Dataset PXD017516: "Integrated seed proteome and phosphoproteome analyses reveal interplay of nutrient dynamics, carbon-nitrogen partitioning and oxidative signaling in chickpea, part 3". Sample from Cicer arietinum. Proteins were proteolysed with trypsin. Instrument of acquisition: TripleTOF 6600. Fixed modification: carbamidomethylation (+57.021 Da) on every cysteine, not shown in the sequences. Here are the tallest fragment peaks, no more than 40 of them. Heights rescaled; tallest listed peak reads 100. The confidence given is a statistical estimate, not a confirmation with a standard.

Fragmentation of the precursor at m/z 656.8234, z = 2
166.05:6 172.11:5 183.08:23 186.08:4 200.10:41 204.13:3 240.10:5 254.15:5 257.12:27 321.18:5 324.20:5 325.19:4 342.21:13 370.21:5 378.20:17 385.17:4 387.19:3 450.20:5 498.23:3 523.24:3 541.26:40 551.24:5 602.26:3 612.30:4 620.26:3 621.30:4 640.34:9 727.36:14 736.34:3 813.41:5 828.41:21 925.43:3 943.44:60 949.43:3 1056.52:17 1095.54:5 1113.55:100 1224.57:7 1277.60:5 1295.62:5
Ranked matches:
#1 AQGIDTSVYGSSK - 99%
Modified residues: none
Error: +1.2 ppm
Intensity explained: 82%
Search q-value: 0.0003
Source protein: GDP-mannose 3,5-epimerase 2-like (LOC101497510, A0A1S2XYT1)
Protein positions: 345-357
Species: Cicer arietinum
Measured neutral mass: 1311.632 Da
Order not fixed by the main ion series: A1-Q2, S11-K13
Assignments:
ion	m/z
y3	321.18
y4	378.20
y5	541.26
y6	640.34
y7	727.36
y8	828.41
y9	943.44
y10	1056.52
y11	1113.55
b2	200.10
b3	257.12
b4	370.21
y9-H2O	925.43
y11-H2O	1095.54
y12-NH3	1224.57
y12-H2O^2+	612.30
b2-NH3	183.08
b3-NH3	240.10
a2	172.11
GIDT internal	387.19